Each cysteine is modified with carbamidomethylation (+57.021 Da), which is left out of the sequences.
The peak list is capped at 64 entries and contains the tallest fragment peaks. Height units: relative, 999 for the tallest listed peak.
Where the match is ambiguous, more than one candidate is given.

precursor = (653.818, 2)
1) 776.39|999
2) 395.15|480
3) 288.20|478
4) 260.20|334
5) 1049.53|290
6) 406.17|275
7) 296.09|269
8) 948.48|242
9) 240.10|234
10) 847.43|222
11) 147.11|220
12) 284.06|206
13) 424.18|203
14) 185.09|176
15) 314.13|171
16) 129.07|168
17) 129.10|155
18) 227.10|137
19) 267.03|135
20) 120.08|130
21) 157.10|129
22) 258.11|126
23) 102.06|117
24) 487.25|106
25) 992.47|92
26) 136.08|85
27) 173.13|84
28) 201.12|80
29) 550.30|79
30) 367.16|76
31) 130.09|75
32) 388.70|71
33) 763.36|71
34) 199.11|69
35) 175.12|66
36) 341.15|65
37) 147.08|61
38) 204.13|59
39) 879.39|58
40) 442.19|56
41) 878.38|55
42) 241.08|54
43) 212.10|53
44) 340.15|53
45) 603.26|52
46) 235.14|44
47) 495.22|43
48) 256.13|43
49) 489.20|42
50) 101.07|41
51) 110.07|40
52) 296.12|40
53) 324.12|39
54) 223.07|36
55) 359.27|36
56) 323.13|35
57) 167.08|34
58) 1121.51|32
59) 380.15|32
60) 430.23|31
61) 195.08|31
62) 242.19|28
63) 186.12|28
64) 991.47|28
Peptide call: EQTTAPEFDLR
Estimated confidence: very strong
Modified residues: none
Calculated mass: 1305.6201 Da
Cleavages seen: 7 of 10
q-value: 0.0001
Organism: Danio rerio
Order not shown by the fragments: E1-Q2, P6-E7, F8-D9
Peak labels:
175.12,y1
288.20,y2
550.30,y4
776.39,y6
388.70,y6^2+
847.43,y7
948.48,y8
1049.53,y9
258.11,b2
240.10,b2-H2O
241.08,b2-NH3
341.15,b3-H2O
442.19,b4-H2O
102.06,a1
489.20,int. PEFD
101.07,immonium Q
120.08,immonium F

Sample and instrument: The biological source of the sample is Danio rerio. The sample was digested using trypsin. The experiment used Q Exactive as its mass spectrometer. Multiply charged fragments may be listed at their singly charged m/z, since the data were charge-deconvoluted.